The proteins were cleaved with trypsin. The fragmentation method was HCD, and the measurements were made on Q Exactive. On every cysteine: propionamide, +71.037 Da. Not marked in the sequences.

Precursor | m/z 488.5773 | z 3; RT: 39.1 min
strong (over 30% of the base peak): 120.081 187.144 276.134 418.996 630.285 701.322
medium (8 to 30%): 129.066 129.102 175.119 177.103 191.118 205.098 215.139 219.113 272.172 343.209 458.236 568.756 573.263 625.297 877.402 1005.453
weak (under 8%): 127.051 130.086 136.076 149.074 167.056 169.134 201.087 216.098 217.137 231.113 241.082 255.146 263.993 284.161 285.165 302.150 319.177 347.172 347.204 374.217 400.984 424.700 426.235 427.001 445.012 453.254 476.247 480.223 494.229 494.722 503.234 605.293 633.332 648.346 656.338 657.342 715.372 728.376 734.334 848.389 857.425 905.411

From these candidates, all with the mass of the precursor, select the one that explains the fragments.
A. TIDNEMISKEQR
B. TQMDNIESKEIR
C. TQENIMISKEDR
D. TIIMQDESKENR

Answer: D (TIIMQDESKENR).

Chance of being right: 0.99
Fragment ions: 175.119 -> y1 | 633.332 -> y5 | 877.402 -> y7 | 1005.453 -> y8 | 503.234 -> y8++ | 568.756 -> y9++ | 625.297 -> y10++ | 215.139 -> b2 | 494.229 -> y8-H2O++ | 494.722 -> y8-NH3++ | 187.144 -> a2